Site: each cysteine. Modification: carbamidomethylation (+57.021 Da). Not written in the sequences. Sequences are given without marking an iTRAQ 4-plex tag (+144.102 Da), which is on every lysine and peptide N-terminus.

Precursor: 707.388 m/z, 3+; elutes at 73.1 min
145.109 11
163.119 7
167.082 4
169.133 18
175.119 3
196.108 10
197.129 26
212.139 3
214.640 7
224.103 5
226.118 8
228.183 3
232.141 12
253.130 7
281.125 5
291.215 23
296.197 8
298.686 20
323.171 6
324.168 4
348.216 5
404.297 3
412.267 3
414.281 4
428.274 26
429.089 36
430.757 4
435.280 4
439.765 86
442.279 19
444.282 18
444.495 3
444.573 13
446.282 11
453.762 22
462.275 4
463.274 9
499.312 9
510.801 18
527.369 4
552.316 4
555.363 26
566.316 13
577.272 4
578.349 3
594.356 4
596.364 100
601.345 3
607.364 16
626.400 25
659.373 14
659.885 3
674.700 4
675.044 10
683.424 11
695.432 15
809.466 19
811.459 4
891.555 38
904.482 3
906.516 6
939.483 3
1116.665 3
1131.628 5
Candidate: SPLLAGGS[Phospho]PPQPVVPAHK
Probability correct: 99%
Also possible: n/a
Modified residues: phosphorylation on S8
Theoretical neutral mass: 2119.1435 Da
Bonds covered: 13 of 17
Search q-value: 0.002
Order not fixed by the main ion series: P2-L3, G7-S8, P10-Q11, P12-V13
Assigned peaks:
mz,ion
291.215,y1
428.274,y2
214.640,y2^2
499.312,y3
596.364,y4
298.686,y4^2
695.432,y5
348.216,y5^2
891.555,y7
446.282,y7^2
1116.665,y9
607.364,y10^2
232.141,b1
442.279,b3
555.363,b4
626.400,b5
683.424,b6
578.349,y4-H2O
809.466,b8-H3PO4
906.516,b9-H3PO4
1131.628,b11-H3PO4
414.281,a3
527.369,a4
169.133,int(PV-CO)
197.129,int(PV)
226.118,int(PQ)
296.197,int(PVV)
323.171,int(PPQ)
601.345,int(PVVPAH)
145.109,whole tag

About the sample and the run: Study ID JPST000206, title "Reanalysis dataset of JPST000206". Material from Homo sapiens was analysed. Experimental condition: strain: HCT116; material: cells; extract: IMAC phosphopeptide enrichment; itraq mix: metastatic clone (116, 117) and non-metastatic parent clone (114, 115). Proteins were digested with trypsin. MS used: LTQ Orbitrap Velos.